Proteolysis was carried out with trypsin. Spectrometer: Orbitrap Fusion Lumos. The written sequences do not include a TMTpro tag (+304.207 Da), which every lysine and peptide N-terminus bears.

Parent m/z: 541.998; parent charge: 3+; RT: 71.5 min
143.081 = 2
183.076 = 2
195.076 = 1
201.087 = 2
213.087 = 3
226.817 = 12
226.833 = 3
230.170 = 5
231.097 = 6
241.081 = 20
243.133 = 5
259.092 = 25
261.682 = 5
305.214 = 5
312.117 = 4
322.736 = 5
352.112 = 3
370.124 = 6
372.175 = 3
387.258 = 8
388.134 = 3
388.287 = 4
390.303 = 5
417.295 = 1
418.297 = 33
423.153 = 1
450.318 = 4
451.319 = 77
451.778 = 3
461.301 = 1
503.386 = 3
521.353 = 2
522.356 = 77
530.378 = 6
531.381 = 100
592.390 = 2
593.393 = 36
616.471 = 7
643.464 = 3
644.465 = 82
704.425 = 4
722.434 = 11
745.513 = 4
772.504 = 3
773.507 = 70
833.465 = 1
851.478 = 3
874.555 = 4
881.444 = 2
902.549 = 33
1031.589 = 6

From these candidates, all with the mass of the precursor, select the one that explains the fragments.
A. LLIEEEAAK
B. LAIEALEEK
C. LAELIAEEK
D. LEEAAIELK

LLIEEEAAK, listed as A. How many b and y ions does each candidate match? 12 for A, 2 for B, 2 for C and 2 for D.

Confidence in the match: 99%
Peak assignments: b2 (531.38); b3 (644.47); y1 (451.32); y2 (522.36); b4 (773.51); y3 (593.39); b1 (418.30); b5 (902.55); internal EE (259.09); internal EE-H2O (241.08); y4 (722.43); a3 (616.47); internal EEE-H2O (370.12); internal EE-CO (231.10); b6 (1031.59); cleaved tag (305.21); a1 (390.30); internal IE (243.13); y2 2+ (261.68); y4-H2O (704.43); a4 (745.51); a5 (874.56); a2 (503.39); internal EEE (388.13); y5 (851.48); internal IEE (372.18); internal EA (201.09); internal AA (143.08); internal EA-H2O (183.08); y5-H2O (833.47)